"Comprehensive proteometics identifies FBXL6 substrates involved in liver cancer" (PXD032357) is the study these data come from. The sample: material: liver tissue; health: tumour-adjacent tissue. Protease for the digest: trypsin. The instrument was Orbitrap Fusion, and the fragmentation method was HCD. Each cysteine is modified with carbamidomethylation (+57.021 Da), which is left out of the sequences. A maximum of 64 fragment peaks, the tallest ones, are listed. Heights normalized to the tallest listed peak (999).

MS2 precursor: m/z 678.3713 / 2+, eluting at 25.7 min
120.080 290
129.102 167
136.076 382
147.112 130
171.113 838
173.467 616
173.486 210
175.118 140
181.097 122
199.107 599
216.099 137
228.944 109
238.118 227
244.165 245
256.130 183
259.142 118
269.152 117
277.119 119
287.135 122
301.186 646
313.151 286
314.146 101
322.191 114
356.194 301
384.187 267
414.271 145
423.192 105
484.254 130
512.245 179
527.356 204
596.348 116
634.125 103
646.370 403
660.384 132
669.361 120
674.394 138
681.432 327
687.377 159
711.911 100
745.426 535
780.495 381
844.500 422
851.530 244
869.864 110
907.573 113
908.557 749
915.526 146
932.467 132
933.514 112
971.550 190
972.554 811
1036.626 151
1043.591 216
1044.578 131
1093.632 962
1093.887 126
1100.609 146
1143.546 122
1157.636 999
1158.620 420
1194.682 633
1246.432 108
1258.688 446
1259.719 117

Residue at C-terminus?
Lysine, K.

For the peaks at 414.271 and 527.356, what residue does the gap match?
For a gap of 113.085, the match is leucine or isoleucine (L/I), with residue mass 113.084.

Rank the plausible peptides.
PTGGAGAVAM[Oxidation]LIGPK
How sure: very high, 99%
Lower-ranked matches: -

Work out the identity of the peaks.
129.10 y1-H2O; 147.11 y1; 171.11 a2; 181.10 b2-H2O; 199.11 b2; 216.10 int TGG; 238.12 b3-H2O; 244.17 y2; 256.13 b3; 287.14 int TGGA; 301.19 y3; 313.15 b4; 356.19 a5; 384.19 b5; 414.27 y4; 484.25 a7; 512.25 b7; 527.36 y5; 646.37 precursor-CH4SO²⁺; 669.36 precursor-H2O²⁺; 674.39 y6; 681.43 y7-CH4SO; 745.43 y7; 780.50 y8-CH4SO; 844.50 y8; 851.53 y9-CH4SO; 908.56 y10-CH4SO; 915.53 y9; 972.55 y10; 1043.59 y11; 1093.63 y13-CH4SO; 1100.61 y12; 1157.64 y13; 1194.68 y14-CH4SO; 1258.69 y14